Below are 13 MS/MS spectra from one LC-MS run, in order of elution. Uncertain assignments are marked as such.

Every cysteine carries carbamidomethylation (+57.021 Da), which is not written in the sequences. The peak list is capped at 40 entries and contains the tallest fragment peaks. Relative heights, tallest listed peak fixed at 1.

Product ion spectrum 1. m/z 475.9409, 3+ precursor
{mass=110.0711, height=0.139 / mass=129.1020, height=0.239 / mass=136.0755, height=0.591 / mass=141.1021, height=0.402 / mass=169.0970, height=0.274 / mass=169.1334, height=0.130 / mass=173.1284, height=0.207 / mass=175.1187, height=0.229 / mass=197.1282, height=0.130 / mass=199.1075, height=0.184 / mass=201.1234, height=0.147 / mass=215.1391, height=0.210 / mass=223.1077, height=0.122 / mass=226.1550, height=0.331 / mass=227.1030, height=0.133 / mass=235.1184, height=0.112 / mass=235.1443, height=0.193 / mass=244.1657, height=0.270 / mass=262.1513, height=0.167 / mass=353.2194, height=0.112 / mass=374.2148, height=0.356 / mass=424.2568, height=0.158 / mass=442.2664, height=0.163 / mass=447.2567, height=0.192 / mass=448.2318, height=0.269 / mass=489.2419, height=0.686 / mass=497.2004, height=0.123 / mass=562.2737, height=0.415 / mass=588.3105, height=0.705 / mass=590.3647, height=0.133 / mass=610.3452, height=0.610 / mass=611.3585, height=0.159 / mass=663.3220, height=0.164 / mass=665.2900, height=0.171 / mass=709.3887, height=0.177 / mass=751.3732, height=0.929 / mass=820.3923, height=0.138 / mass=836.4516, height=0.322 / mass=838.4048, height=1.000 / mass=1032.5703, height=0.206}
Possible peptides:
#1 PAPKPVPEPAPTPK, good
Monoisotopic mass: 1424.8028 Da
Cleavages seen: 5 of 13
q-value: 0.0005
Assignments: 244.17 -> y2+, 442.27 -> y4+, 836.45 -> y8+, 1032.57 -> y10+, 169.10 -> b2+, 590.36 -> b6+, 129.10 -> y1-H2O+, 226.16 -> y2-H2O+, 424.26 -> y4-H2O+, 141.10 -> a2+

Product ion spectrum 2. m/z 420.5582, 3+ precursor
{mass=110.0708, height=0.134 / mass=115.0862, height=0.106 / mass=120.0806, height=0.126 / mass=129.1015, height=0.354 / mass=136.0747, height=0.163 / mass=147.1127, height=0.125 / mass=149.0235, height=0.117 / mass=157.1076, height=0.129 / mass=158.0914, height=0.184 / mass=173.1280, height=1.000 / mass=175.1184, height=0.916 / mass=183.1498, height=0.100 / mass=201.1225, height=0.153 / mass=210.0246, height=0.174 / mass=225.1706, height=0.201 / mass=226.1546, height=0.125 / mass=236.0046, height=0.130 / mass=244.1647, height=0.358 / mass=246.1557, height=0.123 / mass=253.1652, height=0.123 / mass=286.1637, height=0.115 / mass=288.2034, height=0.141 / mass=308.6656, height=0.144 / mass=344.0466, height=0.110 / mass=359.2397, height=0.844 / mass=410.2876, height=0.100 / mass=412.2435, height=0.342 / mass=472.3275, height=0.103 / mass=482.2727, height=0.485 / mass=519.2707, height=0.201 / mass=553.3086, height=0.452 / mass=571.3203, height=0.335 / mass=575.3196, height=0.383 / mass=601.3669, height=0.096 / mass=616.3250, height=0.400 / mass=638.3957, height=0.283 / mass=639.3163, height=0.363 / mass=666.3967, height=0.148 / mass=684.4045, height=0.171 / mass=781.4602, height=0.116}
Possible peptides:
#1 TKNGIEPCIAR as its M+1 isotope, firm
Monoisotopic mass: 1257.6500 Da
Cleavages seen: 5 of 10
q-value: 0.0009
Assignments: 175.12 -> y1+, 246.16 -> y2+, 359.24 -> y3+, 519.27 -> y4+, 616.33 -> y5+, 308.67 -> y5++, 157.11 -> y1-H2O+, 158.09 -> y1-NH3+

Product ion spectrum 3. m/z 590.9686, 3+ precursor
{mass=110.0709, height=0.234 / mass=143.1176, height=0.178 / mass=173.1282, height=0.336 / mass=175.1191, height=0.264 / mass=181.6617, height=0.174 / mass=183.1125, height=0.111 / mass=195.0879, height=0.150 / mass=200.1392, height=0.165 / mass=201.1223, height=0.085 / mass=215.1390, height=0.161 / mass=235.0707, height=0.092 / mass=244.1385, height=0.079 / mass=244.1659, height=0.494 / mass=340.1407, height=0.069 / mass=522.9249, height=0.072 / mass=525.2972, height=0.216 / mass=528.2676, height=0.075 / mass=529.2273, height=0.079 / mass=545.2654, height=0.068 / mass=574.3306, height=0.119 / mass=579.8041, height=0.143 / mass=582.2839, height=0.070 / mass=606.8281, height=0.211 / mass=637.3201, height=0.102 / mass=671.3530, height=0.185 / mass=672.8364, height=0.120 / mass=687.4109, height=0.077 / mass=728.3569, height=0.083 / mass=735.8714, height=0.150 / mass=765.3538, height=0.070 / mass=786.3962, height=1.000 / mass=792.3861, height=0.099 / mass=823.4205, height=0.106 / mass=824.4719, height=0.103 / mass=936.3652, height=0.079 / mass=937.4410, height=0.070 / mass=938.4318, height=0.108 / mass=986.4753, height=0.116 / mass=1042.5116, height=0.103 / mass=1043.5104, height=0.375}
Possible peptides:
#1 AVQQADGSW[Trp->Kynurenin]HIDGVKR, tentative
Assignments: 175.12 -> y1+, 574.33 -> y5+, 687.41 -> y6+, 824.47 -> y7+, 579.80 -> y10++, 637.32 -> y11++, 672.84 -> y12++, 728.36 -> y13-NH3++, 792.39 -> y14-NH3++, 143.12 -> a2+, 110.07 -> Imm-H

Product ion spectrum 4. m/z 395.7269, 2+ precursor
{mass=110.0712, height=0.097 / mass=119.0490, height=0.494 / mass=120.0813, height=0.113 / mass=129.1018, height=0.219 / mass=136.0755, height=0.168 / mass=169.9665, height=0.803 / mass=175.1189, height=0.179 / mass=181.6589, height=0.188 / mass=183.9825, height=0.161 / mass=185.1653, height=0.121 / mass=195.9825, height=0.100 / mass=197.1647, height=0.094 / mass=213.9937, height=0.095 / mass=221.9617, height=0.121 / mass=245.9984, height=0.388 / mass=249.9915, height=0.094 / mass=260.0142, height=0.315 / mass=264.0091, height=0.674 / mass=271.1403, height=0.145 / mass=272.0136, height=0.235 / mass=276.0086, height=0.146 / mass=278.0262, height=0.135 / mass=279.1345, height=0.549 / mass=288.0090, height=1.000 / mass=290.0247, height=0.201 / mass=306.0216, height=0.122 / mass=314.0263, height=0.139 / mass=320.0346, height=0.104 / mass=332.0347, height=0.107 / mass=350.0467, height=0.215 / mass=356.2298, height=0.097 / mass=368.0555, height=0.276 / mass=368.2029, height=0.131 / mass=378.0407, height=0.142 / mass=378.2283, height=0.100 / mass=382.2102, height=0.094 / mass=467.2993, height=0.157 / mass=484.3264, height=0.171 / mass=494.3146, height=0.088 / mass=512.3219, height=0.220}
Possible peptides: unknown

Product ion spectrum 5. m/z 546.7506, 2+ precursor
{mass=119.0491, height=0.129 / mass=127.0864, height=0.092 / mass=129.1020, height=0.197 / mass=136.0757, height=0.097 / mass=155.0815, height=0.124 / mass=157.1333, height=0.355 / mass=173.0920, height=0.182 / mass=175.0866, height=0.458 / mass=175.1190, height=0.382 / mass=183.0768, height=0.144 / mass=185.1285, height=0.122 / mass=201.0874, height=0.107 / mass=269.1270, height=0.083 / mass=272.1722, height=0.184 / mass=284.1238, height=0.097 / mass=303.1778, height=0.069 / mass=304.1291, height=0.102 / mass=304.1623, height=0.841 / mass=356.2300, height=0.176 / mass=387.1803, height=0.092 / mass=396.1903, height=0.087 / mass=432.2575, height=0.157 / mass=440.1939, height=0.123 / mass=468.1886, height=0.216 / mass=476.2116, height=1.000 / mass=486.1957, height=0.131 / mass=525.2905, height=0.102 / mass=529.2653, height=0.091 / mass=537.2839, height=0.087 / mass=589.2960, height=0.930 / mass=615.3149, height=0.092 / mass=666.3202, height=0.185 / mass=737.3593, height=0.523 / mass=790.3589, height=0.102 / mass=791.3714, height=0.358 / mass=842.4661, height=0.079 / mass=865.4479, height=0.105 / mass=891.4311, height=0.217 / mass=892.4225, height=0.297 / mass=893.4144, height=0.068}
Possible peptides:
#1 EATW[Oxidation]LGDER, good
Monoisotopic mass: 1091.4884 Da
Cleavages seen: 6 of 8
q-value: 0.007
Assignments: 175.12 -> y1+, 304.16 -> y2+, 476.21 -> y4+, 589.30 -> y5+, 791.37 -> y6+, 396.19 -> y6++, 892.42 -> y7+, 201.09 -> b2+, 387.18 -> y6-H2O++, 183.08 -> b2-H2O+, 284.12 -> b3-H2O+, 486.20 -> b4-H2O+, 173.09 -> a2+, 304.13 -> TW[Oxidation] internal

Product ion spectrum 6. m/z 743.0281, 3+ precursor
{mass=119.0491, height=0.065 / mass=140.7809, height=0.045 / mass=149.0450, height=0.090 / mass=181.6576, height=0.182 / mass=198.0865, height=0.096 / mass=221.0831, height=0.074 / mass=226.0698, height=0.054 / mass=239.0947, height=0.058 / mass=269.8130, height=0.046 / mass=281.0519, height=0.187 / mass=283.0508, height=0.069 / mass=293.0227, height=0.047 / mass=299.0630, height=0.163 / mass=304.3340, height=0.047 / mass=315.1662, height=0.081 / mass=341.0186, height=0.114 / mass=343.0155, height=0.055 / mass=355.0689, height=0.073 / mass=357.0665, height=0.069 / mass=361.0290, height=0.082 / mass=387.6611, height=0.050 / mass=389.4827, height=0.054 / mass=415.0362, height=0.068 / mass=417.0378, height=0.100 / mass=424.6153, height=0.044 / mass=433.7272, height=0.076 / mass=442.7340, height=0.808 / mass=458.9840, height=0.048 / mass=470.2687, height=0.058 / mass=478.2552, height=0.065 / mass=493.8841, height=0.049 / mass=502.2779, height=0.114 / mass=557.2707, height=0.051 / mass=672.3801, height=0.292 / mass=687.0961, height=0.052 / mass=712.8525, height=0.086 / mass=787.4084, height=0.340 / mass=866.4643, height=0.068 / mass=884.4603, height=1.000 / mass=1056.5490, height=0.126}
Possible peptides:
#1 GSAVNQDGASNGLTAPN[Deamidated]GLAQQR, good
Monoisotopic mass: 2226.0625 Da
Cleavages seen: 8 of 22
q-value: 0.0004
Assignments: 502.28 -> y4+, 672.38 -> y6+, 787.41 -> y7+, 884.46 -> y8+, 442.73 -> y8++, 478.26 -> y9++, 1056.55 -> y10+, 315.17 -> b4+, 557.27 -> b6+, 198.09 -> b3-H2O+

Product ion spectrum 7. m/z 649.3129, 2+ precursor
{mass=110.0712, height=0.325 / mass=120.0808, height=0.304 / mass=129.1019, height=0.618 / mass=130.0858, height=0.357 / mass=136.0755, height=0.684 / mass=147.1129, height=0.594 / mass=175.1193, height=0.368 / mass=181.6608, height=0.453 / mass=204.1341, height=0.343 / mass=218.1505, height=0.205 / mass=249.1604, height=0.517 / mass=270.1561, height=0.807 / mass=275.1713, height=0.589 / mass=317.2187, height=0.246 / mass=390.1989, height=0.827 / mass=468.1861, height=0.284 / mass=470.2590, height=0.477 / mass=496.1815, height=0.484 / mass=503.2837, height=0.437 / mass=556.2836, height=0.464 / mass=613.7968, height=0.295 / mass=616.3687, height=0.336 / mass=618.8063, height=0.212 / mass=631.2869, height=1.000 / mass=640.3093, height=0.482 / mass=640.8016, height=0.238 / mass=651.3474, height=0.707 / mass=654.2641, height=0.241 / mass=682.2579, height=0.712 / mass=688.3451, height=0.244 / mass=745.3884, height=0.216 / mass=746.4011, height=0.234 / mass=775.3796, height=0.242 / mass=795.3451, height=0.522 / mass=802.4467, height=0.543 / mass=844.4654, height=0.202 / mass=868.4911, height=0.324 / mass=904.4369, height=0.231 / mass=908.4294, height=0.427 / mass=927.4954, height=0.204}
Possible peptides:
#1 ADGDHWILN[Deamidated]GAK, firm
Monoisotopic mass: 1296.6099 Da
Cleavages seen: 10 of 11
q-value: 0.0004
Assignments: 147.11 -> y1+, 218.15 -> y2+, 275.17 -> y3+, 390.20 -> y4+, 503.28 -> y5+, 616.37 -> y6+, 802.45 -> y7+, 470.26 -> y8++, 556.28 -> y10++, 613.80 -> y11++, 496.18 -> b5+, 682.26 -> b6+, 795.35 -> b7+, 908.43 -> b8+, 129.10 -> y1-H2O+, 130.09 -> y1-NH3+, 468.19 -> a5+, 654.26 -> a6+, 640.31 -> parent-H2O++, 640.80 -> parent-NH3++, 110.07 -> Imm-H

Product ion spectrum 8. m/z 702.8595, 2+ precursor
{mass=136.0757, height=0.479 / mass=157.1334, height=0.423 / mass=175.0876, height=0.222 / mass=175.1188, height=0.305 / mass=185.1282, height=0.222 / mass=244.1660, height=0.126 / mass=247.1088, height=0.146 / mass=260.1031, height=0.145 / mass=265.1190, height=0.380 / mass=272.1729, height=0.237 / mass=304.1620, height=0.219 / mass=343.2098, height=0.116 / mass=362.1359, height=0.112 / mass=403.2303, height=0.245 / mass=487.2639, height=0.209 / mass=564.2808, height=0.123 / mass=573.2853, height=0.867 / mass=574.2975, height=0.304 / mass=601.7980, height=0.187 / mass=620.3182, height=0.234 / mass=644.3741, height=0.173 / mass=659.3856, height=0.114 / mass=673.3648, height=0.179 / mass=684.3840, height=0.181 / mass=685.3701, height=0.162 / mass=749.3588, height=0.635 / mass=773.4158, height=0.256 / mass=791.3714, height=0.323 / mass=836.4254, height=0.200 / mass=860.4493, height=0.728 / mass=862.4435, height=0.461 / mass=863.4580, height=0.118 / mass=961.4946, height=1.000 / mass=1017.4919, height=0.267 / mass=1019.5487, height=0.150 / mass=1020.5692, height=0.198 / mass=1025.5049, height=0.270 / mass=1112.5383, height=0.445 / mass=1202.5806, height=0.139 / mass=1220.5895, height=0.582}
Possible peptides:
#1 ALGW[Oxidation]TSEQIVER, fair
Assignments: 175.12 -> y1+, 304.16 -> y2+, 403.23 -> y3+, 644.37 -> y5+, 773.42 -> y6+, 860.45 -> y7+, 961.49 -> y8+, 1220.59 -> y10+, 185.13 -> b2+, 573.29 -> y9-H2O++, 1202.58 -> y10-H2O+, 601.80 -> y10-H2O++, 157.13 -> a2+, 260.10 -> GW[Oxidation] internal

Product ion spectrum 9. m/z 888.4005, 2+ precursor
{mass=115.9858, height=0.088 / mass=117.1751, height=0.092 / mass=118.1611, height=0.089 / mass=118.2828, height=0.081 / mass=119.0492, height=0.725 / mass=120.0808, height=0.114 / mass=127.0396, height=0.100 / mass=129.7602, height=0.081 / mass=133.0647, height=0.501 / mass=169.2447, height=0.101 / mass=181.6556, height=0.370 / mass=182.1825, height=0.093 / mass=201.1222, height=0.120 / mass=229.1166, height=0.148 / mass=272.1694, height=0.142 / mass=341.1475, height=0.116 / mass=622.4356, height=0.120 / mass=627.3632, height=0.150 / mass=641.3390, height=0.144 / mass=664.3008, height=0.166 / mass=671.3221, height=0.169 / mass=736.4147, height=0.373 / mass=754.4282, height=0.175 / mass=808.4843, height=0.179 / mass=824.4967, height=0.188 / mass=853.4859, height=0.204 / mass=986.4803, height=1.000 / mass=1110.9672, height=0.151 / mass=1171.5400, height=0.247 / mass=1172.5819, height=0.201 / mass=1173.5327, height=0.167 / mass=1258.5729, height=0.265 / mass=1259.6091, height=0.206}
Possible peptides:
#1 VDACASGQPFATMTYR as its M+1 isotope, fair
Assignments: 671.32 -> y5+, 986.48 -> y8+, 1171.54 -> y10+, 1258.57 -> y11+, 120.08 -> Imm-F

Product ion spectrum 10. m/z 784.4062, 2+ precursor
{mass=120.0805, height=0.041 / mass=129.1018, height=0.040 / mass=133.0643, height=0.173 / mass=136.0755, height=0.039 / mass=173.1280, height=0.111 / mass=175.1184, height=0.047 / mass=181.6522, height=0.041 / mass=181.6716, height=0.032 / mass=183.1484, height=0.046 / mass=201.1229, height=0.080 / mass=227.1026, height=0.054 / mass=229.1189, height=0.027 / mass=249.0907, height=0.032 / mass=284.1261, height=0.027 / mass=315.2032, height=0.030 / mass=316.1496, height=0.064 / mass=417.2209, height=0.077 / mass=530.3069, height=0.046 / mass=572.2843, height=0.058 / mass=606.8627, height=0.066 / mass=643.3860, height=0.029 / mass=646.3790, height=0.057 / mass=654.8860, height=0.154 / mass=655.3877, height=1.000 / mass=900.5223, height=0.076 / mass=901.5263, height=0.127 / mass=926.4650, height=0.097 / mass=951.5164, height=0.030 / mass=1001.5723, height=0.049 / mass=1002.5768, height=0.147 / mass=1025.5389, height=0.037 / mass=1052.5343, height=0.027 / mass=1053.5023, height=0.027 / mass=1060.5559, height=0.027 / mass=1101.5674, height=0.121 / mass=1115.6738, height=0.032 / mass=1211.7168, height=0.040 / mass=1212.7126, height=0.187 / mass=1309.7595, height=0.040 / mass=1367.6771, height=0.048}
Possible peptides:
#1 TVDLNVN[Deamidated]GTMYVLK, tentative
Assignments: 926.47 -> y8+, 1025.54 -> y9+, 1367.68 -> y12+, 201.12 -> b2+, 316.15 -> b3+, 129.10 -> y1-H2O+, 173.13 -> a2+, 136.08 -> Imm-Y

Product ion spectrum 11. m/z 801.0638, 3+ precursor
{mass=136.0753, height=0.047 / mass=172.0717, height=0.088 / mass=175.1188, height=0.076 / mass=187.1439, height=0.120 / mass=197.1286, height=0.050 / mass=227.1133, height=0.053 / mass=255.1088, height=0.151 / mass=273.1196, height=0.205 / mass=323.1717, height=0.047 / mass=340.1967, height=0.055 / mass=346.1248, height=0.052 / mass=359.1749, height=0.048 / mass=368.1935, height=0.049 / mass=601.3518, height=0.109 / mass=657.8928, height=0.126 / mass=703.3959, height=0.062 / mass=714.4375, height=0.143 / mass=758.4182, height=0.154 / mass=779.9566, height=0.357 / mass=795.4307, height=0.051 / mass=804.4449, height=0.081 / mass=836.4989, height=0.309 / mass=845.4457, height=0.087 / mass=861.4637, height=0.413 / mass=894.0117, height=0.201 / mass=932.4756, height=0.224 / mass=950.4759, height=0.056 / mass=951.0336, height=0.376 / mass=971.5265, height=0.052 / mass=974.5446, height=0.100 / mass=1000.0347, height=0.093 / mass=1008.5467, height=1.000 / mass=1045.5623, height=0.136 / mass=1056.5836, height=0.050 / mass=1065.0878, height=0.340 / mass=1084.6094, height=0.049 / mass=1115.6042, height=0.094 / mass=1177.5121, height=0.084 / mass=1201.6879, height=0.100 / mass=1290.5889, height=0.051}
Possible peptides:
#1 APHLPFDATMTDELGTNAMVIR as its M+1 isotope, good
Monoisotopic mass: 2399.1614 Da
Cleavages seen: 6 of 21
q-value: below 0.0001
Assignments: 175.12 -> y1+, 703.40 -> y6+, 804.44 -> y7+, 861.46 -> y8+, 974.54 -> y9+, 950.48 -> b9+, 932.48 -> b9-H2O+

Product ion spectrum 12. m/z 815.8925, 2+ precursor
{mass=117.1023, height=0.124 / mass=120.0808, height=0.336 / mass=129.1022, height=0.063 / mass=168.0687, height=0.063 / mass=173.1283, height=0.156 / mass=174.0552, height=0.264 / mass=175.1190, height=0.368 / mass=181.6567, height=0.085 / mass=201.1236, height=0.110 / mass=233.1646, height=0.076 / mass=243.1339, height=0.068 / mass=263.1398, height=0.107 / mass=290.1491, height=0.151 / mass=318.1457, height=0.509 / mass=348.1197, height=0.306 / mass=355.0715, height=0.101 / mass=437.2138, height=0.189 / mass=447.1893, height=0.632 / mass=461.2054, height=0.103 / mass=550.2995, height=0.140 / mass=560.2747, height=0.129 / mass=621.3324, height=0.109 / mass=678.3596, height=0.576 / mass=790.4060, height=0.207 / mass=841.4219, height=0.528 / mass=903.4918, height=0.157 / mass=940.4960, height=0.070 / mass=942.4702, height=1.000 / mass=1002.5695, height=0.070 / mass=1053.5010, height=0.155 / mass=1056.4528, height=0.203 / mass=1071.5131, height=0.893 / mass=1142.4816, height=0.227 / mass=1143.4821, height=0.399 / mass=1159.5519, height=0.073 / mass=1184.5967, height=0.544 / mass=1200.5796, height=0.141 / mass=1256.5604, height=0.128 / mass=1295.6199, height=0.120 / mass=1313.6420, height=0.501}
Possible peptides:
#1 VW[Dioxidation]ELETYGALFDR, good
Monoisotopic mass: 1629.7675 Da
Cleavages seen: 11 of 12
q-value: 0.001
Assignments: 175.12 -> y1+, 290.15 -> y2+, 437.21 -> y3+, 550.30 -> y4+, 621.33 -> y5+, 678.36 -> y6+, 841.42 -> y7+, 942.47 -> y8+, 1071.51 -> y9+, 1184.60 -> y10+, 1313.64 -> y11+, 318.15 -> b2+, 447.19 -> b3+, 560.27 -> b4+, 1053.50 -> y9-H2O+, 1295.62 -> y11-H2O+, 243.13 -> EL internal, 348.12 -> W[Dioxidation]E internal, 461.21 -> W[Dioxidation]EL internal, 120.08 -> Imm-F

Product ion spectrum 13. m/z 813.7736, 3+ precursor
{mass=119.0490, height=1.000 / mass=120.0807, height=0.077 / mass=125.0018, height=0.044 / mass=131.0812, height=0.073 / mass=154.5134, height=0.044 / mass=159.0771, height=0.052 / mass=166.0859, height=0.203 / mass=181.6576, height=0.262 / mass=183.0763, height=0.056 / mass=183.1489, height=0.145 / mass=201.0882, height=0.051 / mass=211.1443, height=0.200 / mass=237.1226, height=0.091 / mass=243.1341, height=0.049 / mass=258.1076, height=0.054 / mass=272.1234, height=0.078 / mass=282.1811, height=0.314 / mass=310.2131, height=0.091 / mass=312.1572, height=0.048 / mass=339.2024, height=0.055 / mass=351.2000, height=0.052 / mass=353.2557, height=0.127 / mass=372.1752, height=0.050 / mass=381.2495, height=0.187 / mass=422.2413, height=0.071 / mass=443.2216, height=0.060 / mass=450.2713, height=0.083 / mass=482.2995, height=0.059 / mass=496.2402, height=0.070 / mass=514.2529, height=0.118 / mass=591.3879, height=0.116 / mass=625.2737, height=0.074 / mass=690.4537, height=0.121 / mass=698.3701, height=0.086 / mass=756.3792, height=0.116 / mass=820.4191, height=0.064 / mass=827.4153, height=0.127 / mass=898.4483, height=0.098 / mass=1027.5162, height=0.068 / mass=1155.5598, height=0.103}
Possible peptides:
#1 EAALEELAAQEVTAPLVPLAVSAF, good
Monoisotopic mass: 2438.2945 Da
Cleavages seen: 9 of 23
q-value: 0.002
Assignments: 166.09 -> y1+, 237.12 -> y2+, 201.09 -> b2+, 272.12 -> b3+, 514.25 -> b5+, 756.38 -> b7+, 827.42 -> b8+, 898.45 -> b9+, 1155.56 -> b11+, 183.08 -> b2-H2O+, 496.24 -> b5-H2O+, 625.27 -> b6-H2O+, 282.18 -> APL internal, 310.21 -> PLV internal, 372.18 -> LEE internal, 381.25 -> APLV internal, 591.39 -> PLVPLA internal, 120.08 -> Imm-F

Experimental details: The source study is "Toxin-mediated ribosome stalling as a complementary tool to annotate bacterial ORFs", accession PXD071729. Species sampled: Mycobacterium tuberculosis H37Rv. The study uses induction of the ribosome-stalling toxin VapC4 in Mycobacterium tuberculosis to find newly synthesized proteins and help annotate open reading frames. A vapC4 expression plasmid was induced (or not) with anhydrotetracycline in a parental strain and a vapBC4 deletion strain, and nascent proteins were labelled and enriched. Proteins were proteolysed with trypsin. The measurements were made on Orbitrap Eclipse.